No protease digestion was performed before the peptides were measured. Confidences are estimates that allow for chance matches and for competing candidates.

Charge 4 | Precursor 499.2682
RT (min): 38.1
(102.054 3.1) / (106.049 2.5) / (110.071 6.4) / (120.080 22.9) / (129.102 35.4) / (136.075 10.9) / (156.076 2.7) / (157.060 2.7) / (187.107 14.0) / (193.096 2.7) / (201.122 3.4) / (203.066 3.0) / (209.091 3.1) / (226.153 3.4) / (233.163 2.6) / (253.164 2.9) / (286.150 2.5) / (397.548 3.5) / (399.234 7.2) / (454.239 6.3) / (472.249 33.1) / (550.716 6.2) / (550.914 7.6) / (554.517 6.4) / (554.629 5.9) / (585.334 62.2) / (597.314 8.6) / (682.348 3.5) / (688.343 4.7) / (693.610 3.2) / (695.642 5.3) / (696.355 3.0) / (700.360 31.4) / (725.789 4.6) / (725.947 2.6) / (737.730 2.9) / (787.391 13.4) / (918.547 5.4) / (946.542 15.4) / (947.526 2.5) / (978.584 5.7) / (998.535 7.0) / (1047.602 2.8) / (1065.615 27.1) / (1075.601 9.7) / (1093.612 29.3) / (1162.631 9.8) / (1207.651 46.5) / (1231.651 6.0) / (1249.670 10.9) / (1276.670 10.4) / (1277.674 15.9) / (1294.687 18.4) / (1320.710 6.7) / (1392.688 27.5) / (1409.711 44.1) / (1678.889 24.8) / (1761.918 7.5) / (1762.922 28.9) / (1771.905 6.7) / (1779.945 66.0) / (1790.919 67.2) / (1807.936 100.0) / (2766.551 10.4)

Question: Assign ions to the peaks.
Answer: 187.107 [y2]; 472.249 [y4]; 585.334 [y5]; 700.360 [y6]; 787.391 [y7]; 946.542 [b8]; 1093.612 [b9]; 1207.651 [b10]; 1294.687 [b11]; 1409.711 [b12]; 1678.889 [b14]; 1807.936 [b15]; 454.239 [y4-18]; 682.348 [y6-18]; 1075.601 [b9-18]; 1276.670 [b11-18]; 1392.688 [b12-17]; 696.355 [b12-18^2+]; 1790.919 [b15-17]; 918.547 [a8]; 1065.615 [a9]; 1779.945 [a15]; 203.066 [internal SD]; 286.150 [internal RE]; 399.234 [internal LRE]; 102.054 [imm. E]; 120.080 [imm. F]; 1277.674 [b11-18 M+1]

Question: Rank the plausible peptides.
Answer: DGTKRKFLFNSDLREPA
Conf.: almost certain, 99%

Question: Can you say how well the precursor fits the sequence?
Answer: m/z calculated: 499.2668. Resulting error: +2.8 ppm.

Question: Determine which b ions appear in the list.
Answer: b8, b9, b10, b11, b12, b14 and b15.